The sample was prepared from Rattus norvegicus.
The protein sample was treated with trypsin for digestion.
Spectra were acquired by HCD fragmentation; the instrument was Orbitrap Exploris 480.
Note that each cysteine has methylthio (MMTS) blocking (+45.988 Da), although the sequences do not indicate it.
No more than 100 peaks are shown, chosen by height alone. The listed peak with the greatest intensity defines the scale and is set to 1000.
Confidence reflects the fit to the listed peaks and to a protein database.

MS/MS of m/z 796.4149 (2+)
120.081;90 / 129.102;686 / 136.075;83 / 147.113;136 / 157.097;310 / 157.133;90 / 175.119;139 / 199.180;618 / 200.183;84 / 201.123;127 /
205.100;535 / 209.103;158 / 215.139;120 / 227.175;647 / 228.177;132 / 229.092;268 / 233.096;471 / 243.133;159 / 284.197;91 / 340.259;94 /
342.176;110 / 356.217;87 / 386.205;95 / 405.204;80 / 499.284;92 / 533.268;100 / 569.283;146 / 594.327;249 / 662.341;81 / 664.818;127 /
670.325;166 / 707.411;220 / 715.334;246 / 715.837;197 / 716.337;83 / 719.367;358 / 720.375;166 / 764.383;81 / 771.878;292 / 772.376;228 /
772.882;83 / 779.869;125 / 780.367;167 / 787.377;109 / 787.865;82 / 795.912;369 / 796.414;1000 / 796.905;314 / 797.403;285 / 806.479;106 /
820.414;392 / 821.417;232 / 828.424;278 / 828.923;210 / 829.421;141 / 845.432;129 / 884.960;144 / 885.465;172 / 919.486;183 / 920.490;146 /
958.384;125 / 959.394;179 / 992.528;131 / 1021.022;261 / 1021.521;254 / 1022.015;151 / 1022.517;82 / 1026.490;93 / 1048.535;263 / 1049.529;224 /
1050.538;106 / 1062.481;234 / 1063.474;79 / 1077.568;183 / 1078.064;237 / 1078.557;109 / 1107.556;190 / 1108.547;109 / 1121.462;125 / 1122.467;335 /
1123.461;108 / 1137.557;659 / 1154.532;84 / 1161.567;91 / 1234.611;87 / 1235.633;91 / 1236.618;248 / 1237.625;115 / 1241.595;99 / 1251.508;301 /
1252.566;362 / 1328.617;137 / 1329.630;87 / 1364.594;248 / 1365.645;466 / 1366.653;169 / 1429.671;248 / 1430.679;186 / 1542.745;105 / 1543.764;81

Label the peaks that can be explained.
147.11 y1 +K; 594.33 y5; 707.41 y6 +I; 806.48 y7 +V; 992.53 y9 +DA; 1107.56 y10 +D; 1236.62 y11 +E; 1365.65 y12 +E; 227.18 b2 +LL; 356.22 b3 +E; 129.10 y1-H2O; 199.18 a2; 796.41 parent 2+; 136.08 Imm-Y; 200.18 a2 isotope; 228.18 b2 isotope; 1237.63 y11 isotope; 1366.65 y12 isotope

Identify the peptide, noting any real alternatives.
LLEEDDAVIGVQYK (confidence 99%)

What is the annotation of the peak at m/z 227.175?
The ion at m/z 227.175 is b2, corresponding to the first 2 residues (LL), charge 1+.

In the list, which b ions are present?
b2 and b3.